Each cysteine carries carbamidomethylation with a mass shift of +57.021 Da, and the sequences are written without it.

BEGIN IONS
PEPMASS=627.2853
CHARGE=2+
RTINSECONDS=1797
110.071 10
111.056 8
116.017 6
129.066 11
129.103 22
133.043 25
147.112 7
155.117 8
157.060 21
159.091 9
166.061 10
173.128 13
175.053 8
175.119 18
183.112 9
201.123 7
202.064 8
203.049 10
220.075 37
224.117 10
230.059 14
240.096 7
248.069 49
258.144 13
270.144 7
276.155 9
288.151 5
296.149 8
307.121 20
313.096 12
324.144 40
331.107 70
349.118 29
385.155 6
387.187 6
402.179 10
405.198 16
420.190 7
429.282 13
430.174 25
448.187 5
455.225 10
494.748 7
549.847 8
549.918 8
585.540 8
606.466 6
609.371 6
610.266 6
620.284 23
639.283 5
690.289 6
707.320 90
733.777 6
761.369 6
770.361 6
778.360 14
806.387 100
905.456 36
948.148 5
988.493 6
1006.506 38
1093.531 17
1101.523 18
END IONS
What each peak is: y7 at 806.387, y6 at 707.320, b3-H2O at 331.107, b2 at 248.069, y9 at 1006.506, a2 at 220.075, y8 at 905.456, b3 at 349.118, a1 at 133.043, b4-H2O at 430.174, y5 at 620.284, y1-H2O at 129.103, y10 at 1093.531, y3 at 405.198, b2-H2O at 230.059, int(TV-CO) at 173.128, y2-H2O at 258.144, int(TV-H2O) at 183.112, y2 at 276.155, y1 at 147.112, y9-H2O++ at 494.748, int(TV) at 201.123, a4 at 420.190, y3-H2O at 387.187, y9-H2O at 988.493, y6-NH3 at 690.289, b4 at 448.187
Best candidate: CSTVVSSQEEK (0.99)
Modified residues: only the fixed ones
Chemical formula: C49H84N14O22S
Precursor mass error: -3.6 ppm
Bonds covered: 9 of 10
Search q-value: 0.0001
Source protein: Ankyrin repeat and KH domain containing 1 (Ankhd1, E9PUR0)
Position in protein: 1629-1639
Residues whose order the peaks leave open: S7-Q8

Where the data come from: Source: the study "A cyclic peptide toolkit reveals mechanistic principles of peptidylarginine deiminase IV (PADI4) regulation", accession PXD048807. The sample was sourced from Mus musculus. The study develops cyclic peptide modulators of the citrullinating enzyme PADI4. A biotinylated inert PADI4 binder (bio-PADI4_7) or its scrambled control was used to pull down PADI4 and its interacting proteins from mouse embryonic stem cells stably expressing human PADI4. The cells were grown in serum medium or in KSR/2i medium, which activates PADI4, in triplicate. Sample details: strain: E14 mouse embryonic stem cells; material: cell lysate; genotype: stable expression of human PADI4; extract: cyclic peptide pull-down. The digesting enzyme was trypsin. Instrument: Q Exactive, HCD.